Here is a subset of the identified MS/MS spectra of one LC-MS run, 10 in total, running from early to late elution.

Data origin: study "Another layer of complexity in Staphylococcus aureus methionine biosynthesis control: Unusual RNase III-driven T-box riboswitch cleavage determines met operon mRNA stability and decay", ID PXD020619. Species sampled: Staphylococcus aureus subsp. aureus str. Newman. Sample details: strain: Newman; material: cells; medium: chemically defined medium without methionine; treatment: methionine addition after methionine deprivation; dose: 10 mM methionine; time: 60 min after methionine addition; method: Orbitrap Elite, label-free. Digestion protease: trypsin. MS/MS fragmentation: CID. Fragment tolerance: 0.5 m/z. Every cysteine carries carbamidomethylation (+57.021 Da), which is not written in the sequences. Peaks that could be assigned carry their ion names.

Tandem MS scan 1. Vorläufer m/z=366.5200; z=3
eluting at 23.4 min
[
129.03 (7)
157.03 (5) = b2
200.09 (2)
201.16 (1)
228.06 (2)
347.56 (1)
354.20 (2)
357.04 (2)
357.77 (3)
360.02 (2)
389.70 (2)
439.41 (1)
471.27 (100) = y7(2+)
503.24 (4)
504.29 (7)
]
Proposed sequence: GVYAHYM(+15.99)LK
Confidence: 90%
Modifications: oxidation on M7
Calculated monoisotopic mass: 1096.5376 Da

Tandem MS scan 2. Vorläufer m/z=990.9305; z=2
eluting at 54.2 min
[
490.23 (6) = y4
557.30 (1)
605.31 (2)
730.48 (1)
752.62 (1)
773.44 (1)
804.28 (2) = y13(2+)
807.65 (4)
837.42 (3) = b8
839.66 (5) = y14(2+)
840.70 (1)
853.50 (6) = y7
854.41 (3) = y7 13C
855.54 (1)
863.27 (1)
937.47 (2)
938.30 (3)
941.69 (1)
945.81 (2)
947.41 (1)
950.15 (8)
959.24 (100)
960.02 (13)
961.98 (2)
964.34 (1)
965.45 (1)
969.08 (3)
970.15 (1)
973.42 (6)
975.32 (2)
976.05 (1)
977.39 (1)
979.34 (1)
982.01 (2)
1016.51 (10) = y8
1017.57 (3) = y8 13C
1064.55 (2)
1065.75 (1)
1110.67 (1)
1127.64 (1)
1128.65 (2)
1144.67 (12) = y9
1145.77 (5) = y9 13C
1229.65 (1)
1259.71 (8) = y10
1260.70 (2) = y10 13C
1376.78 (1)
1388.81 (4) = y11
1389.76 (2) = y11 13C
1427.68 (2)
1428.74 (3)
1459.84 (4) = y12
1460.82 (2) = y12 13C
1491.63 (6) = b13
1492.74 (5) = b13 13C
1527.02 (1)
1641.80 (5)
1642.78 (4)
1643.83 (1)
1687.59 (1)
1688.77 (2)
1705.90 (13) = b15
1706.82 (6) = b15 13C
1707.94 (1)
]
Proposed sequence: SSEAM(+15.99)AEDKYTFDVDTR
Confidence: 99%
Modifications: oxidation on M5
Calculated monoisotopic mass: 1979.8419 Da

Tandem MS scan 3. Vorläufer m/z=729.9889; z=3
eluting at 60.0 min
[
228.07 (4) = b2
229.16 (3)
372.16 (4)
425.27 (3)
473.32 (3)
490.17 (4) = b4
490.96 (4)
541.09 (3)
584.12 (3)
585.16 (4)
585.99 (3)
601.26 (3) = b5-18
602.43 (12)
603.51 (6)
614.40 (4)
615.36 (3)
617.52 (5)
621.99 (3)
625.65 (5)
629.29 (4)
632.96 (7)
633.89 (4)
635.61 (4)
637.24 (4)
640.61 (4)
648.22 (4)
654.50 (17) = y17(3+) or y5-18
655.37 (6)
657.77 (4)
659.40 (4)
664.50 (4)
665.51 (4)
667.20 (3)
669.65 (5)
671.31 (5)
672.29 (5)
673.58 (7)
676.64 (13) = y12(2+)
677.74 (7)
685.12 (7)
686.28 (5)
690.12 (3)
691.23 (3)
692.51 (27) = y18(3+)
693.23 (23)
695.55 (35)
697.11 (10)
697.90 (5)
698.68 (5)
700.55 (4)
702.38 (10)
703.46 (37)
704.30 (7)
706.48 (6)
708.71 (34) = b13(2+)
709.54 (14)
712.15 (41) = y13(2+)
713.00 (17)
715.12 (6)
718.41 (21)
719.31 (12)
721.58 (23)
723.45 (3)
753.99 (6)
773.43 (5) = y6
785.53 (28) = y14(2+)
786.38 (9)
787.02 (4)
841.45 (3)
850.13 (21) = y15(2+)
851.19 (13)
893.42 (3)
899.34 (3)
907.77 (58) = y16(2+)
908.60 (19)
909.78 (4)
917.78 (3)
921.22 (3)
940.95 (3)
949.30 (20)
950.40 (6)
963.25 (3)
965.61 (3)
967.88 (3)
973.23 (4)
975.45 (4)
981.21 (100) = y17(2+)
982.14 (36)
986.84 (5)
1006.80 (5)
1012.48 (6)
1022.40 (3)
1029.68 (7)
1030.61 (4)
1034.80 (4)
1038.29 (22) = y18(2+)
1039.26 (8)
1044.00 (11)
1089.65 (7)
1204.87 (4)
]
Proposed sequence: LNM(+15.99)DEFAM(+15.99)GGSTETSYFKK
Confidence: 99%
Modifications: oxidation on M3 and oxidation on M8
Calculated monoisotopic mass: 2186.9500 Da

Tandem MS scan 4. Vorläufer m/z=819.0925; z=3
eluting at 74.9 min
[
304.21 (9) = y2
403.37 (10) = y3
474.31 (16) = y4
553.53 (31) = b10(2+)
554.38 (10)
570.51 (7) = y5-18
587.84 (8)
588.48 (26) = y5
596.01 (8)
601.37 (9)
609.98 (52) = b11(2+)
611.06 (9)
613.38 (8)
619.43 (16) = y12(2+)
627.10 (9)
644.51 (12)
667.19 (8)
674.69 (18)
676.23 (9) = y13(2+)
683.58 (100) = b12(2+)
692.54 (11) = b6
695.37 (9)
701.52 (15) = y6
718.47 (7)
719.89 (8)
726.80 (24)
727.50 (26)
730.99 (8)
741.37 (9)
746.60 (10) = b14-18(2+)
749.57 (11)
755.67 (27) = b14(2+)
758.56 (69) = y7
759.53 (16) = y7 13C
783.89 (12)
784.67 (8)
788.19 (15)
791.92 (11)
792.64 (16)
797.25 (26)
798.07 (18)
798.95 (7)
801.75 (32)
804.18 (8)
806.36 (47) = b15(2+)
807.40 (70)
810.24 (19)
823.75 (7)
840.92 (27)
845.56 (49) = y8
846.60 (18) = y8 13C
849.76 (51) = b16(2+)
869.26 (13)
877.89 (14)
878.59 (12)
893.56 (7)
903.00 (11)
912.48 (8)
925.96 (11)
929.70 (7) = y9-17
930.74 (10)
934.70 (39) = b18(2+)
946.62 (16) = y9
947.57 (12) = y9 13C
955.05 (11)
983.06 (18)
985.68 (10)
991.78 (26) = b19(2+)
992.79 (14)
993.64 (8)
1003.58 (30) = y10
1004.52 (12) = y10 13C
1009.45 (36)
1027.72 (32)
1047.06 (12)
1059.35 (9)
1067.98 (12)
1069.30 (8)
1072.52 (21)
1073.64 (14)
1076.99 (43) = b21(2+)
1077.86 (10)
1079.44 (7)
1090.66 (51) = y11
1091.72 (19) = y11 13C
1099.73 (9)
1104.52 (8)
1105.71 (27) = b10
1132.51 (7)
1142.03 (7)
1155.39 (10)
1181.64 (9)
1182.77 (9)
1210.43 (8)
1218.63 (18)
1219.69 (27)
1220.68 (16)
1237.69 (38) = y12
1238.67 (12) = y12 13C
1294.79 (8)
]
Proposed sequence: KLAHEINADLIM(+15.99)SGTSGLNAVER
Confidence: 99%
Modifications: oxidation on M12
Calculated monoisotopic mass: 2454.2537 Da

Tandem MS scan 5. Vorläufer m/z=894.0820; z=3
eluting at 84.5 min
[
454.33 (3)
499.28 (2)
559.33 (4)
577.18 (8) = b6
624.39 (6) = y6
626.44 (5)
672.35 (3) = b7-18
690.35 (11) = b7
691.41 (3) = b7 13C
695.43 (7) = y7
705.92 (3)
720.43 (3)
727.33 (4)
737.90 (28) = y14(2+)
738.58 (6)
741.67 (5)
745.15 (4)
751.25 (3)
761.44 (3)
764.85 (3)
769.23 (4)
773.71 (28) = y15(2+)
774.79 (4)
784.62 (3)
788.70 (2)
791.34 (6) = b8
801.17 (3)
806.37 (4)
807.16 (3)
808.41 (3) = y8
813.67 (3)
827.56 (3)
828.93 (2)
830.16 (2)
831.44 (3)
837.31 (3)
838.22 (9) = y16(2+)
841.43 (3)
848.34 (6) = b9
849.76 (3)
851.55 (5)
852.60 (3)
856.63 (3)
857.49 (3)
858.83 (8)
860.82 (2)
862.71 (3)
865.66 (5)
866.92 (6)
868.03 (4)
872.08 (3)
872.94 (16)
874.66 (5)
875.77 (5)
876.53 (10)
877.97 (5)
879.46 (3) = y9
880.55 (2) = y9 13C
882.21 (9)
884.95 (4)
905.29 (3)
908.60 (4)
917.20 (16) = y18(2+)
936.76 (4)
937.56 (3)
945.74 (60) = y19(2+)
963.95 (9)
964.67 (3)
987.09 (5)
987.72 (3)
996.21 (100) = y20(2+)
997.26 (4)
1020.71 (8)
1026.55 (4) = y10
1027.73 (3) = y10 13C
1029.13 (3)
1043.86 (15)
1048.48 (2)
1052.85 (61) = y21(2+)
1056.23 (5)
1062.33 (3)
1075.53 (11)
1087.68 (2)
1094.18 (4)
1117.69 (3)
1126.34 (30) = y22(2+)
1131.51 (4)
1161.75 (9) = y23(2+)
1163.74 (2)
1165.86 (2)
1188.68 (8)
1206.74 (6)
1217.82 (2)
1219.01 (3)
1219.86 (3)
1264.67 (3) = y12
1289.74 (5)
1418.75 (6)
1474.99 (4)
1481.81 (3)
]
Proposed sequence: GDADAM(+15.99)ITGGTEAPITHM(+15.99)AIAGFSASR
Confidence: 99%
Modifications: oxidation on M6 and oxidation on M18
Calculated monoisotopic mass: 2679.2269 Da

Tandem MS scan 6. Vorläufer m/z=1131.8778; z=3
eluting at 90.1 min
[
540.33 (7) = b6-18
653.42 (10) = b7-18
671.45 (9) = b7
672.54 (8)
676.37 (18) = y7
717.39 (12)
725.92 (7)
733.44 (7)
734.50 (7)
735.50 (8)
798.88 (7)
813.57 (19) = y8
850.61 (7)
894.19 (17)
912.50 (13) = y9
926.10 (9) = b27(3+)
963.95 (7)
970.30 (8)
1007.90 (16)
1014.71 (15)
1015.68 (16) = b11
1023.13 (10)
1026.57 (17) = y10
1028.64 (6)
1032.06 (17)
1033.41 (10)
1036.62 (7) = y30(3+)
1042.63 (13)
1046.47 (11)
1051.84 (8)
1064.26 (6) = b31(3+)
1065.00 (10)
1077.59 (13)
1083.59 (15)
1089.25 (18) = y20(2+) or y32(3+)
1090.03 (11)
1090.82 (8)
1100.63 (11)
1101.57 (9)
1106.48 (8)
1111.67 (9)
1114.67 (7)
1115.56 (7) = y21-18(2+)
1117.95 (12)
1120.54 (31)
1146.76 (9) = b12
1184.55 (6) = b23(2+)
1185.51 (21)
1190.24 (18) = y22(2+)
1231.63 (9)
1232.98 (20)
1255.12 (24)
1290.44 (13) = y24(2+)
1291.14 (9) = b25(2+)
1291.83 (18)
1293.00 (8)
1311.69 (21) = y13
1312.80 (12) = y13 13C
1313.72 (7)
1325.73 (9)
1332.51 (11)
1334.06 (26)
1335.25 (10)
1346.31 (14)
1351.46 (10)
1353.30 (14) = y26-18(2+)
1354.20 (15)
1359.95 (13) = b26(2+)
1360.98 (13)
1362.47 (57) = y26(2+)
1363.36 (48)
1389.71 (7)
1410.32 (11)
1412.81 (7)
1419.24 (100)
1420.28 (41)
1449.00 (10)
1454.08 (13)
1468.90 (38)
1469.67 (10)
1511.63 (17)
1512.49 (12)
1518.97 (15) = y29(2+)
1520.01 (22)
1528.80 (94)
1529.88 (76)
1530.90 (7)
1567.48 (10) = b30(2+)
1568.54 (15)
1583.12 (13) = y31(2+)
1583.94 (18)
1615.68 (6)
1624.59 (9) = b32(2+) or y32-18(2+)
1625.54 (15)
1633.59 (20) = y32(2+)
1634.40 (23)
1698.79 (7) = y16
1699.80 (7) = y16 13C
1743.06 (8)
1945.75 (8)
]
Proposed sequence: KTGATVIGSAEMADYLSSYHGVENVHGMNIGGK
Confidence: 99%
Modifications: none
Calculated monoisotopic mass: 3392.6129 Da

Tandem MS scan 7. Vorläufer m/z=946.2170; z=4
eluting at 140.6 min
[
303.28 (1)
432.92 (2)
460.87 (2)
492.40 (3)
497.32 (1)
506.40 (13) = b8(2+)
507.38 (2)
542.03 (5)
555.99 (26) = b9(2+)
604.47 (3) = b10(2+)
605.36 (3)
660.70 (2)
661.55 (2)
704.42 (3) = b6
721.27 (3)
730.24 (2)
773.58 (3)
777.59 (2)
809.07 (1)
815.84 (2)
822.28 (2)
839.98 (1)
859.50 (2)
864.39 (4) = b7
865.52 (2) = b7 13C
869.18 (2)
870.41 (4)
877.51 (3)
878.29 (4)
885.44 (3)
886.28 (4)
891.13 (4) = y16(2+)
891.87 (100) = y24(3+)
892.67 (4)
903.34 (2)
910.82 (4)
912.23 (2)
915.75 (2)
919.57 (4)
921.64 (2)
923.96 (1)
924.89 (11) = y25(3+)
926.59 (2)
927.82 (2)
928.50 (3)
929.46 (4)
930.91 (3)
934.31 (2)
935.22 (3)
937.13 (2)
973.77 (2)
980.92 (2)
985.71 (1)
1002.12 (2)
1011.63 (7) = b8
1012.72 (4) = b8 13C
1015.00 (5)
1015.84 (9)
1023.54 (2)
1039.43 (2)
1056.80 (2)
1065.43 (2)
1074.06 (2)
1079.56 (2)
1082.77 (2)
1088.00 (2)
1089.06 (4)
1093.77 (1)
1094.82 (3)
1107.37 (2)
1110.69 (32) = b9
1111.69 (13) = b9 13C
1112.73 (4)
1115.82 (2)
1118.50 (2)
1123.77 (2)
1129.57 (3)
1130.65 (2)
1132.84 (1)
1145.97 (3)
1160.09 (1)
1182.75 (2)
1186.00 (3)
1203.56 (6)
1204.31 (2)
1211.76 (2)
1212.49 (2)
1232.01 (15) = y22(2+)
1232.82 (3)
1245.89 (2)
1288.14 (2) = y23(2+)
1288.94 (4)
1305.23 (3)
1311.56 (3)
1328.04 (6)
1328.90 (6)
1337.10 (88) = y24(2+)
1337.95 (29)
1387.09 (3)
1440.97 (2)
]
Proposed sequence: RHPVDVCFVPIGDNFTM(+15.99)GIDDASYAINEFIKPK
Confidence: 90%
Modifications: oxidation on M17
Calculated monoisotopic mass: 3780.8280 Da

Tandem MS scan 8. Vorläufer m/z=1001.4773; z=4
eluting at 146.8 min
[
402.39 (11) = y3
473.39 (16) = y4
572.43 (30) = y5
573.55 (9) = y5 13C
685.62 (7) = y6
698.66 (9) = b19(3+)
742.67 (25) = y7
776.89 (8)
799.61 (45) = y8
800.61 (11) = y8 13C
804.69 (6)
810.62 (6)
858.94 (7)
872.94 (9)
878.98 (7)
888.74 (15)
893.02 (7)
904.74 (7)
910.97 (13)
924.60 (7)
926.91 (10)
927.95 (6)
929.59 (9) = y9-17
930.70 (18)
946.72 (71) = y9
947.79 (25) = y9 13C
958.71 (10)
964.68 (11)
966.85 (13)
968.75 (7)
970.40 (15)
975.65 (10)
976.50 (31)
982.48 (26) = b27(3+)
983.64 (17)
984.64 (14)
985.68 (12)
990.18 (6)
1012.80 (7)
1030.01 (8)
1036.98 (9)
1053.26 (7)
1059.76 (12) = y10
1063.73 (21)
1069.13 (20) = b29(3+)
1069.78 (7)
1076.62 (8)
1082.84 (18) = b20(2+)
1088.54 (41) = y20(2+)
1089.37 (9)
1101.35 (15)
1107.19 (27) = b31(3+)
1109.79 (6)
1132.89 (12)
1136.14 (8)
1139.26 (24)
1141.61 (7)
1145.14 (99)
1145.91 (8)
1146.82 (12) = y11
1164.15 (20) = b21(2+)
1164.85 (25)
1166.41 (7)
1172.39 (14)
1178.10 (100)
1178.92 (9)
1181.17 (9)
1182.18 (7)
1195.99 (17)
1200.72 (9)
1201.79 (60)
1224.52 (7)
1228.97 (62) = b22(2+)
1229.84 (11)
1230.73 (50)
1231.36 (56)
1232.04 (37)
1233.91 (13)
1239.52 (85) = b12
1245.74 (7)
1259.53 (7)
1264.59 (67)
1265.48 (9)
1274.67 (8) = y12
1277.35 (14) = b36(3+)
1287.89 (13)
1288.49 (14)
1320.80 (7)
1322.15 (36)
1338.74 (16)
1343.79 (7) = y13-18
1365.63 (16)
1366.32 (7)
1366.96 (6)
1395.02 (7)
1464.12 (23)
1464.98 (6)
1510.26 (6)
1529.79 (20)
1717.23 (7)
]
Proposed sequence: HMNPCGVGIGDTIEQAFQHAYEADSQSIFGGIVALNR
Confidence: 98%
Modifications: only the fixed ones
Calculated monoisotopic mass: 4001.8789 Da

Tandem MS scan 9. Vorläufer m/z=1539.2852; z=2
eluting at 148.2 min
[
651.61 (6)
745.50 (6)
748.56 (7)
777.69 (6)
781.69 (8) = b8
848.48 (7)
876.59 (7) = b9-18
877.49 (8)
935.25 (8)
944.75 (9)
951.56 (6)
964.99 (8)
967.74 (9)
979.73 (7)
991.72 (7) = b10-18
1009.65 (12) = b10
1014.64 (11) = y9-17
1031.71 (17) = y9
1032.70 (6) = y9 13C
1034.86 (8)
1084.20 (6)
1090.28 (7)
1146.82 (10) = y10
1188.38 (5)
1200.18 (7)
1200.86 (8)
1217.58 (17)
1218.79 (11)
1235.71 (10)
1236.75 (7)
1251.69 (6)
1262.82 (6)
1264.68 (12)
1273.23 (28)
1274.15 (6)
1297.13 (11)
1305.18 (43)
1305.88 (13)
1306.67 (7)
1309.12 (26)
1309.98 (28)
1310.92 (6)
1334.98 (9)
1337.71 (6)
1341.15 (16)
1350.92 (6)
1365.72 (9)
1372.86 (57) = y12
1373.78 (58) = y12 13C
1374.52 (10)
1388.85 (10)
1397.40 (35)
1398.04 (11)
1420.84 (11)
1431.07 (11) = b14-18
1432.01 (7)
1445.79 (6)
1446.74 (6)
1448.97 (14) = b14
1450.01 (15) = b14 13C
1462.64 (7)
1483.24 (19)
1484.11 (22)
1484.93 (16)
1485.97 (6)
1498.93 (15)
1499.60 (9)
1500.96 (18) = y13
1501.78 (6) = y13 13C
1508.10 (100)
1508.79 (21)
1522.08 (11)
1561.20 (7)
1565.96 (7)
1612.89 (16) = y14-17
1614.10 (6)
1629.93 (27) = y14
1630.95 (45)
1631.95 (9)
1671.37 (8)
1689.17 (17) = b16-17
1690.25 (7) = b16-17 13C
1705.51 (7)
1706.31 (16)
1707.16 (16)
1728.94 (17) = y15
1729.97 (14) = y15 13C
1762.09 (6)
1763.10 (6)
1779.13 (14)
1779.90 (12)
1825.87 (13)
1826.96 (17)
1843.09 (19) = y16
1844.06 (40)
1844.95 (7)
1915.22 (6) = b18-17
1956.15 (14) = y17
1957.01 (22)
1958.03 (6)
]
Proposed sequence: LGDLAPTLLDLLNVEQPEDM(+15.99)TGESLIKH
Confidence: 90%
Modifications: oxidation on M20
Calculated monoisotopic mass: 3076.5638 Da

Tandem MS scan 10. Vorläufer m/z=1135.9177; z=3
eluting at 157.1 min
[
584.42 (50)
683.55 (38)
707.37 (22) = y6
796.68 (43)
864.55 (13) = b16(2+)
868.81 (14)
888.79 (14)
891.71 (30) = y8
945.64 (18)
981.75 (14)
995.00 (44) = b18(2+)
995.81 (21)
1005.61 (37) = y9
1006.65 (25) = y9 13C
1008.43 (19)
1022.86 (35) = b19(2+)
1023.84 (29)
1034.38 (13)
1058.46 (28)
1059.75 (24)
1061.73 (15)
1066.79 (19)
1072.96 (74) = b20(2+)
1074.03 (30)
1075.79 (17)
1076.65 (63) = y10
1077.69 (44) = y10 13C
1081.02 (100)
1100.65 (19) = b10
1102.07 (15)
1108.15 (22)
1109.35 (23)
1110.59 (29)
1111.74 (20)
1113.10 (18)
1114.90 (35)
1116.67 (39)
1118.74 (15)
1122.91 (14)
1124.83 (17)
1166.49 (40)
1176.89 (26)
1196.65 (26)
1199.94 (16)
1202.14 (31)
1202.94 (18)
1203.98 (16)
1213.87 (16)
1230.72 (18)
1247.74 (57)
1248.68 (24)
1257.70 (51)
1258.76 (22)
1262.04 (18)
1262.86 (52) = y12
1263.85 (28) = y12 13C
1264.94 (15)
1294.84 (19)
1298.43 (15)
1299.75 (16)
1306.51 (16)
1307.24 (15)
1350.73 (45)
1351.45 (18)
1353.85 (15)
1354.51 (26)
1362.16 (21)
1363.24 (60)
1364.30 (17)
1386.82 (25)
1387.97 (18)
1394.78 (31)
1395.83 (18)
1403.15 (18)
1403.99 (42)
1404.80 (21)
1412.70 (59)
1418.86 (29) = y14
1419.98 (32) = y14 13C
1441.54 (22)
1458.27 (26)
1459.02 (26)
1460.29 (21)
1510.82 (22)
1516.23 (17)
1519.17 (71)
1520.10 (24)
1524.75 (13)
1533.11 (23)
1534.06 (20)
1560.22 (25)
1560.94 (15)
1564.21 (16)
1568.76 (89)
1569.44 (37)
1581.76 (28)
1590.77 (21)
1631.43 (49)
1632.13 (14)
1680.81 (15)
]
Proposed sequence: DKIEGSLEEVVKDADVFIGVSVANALSQDMVK
Confidence: 90%
Modifications: none
Calculated monoisotopic mass: 3404.7385 Da